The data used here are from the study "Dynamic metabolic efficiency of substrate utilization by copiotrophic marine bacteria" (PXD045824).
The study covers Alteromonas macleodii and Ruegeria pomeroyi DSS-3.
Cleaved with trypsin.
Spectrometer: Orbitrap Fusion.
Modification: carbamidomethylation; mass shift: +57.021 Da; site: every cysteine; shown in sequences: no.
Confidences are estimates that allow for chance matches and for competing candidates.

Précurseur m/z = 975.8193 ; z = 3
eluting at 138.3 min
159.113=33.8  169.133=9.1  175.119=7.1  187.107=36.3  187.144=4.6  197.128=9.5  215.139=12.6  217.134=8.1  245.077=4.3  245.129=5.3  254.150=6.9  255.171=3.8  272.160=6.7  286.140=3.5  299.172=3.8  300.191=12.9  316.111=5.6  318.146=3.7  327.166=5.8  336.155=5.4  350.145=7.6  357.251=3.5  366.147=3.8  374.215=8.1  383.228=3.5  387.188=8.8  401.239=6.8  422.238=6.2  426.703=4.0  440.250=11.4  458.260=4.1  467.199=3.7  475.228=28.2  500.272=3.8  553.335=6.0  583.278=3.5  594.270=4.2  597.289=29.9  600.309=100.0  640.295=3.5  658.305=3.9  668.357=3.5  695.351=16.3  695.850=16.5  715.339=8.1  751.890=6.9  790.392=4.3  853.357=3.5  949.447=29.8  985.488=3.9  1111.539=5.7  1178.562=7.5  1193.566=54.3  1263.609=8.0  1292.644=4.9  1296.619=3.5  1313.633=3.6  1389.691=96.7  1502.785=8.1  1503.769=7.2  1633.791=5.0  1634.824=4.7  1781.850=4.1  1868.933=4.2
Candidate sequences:
  SVLTGLDEAATSFMIPVPFPHDPEAQR [0.99]
Modifications: none
Elemental formula: C131H201N33O41S
Theoretical neutral mass: 2924.4378 Da
Explained intensity: 88%
Cleavages seen: 14 of 26
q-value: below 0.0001
Protein match: Phospholipid/glycerol acyltransferase domain-containing protein (SPO0716, Q5LVI5)
Stretches of unproven order: S1-V2, L6-F13, P16-V17, P18-F19, P23-E24, A25-Q26
What each peak is:
159.113=33.8 [a2]  169.133=9.1 [int(PV-CO)]  175.119=7.1 [y1]  187.107=36.3 [b2]  187.144=4.6 [int(LT-CO)]  197.128=9.5 [int(PV)]  215.139=12.6 [int(LT)]  217.134=8.1 [int(PF-CO)]  245.077=4.3 [int(DE)]  245.129=5.3 [int(PF)]  254.150=6.9 [int(LTG-H2O)]  255.171=3.8 [?]  272.160=6.7 [int(LTG)]  286.140=3.5 [int(GLD)]  299.172=3.8 [?]  300.191=12.9 [b3]  316.111=5.6 [int(DEA)]  318.146=3.7 [int(TSF-H2O)]  327.166=5.8 [?]  336.155=5.4 [int(TSF)]  350.145=7.6 [int(PHD)]  357.251=3.5 [?]  366.147=3.8 [int(SFM)]  374.215=8.1 [y3]  383.228=3.5 [b4-H2O]  387.188=8.8 [int(TGLD)]  401.239=6.8 [b4]  422.238=6.2 [?]  426.703=4.0 [y7^2]  440.250=11.4 [b5-H2O]  458.260=4.1 [b5]  467.199=3.7 [int(TSFM)]  475.228=28.2 [y8^2]  500.272=3.8 [?]  553.335=6.0 [b6-H2O]  583.278=3.5 [y5-NH3]  594.270=4.2 [int(PFPHD)]  597.289=29.9 [y10^2]  600.309=100.0 [y5]  640.295=3.5 [?]  658.305=3.9 [?]  668.357=3.5 [b7-H2O]  695.351=16.3 [y12^2]  695.850=16.5 [y12^2 M+1]  715.339=8.1 [y6]  751.890=6.9 [y13^2]  790.392=4.3 [?]  853.357=3.5 [?]  949.447=29.8 [y8]  985.488=3.9 [?]  1111.539=5.7 [y20-H2O^2]  1178.562=7.5 [?]  1193.566=54.3 [y10]  1263.609=8.0 [?]  1292.644=4.9 [b13]  1296.619=3.5 [?]  1313.633=3.6 [y24^2]  1389.691=96.7 [y12]  1502.785=8.1 [y13]  1503.769=7.2 [?]  1633.791=5.0 [?]  1634.824=4.7 [?]  1781.850=4.1 [?]  1868.933=4.2 [?]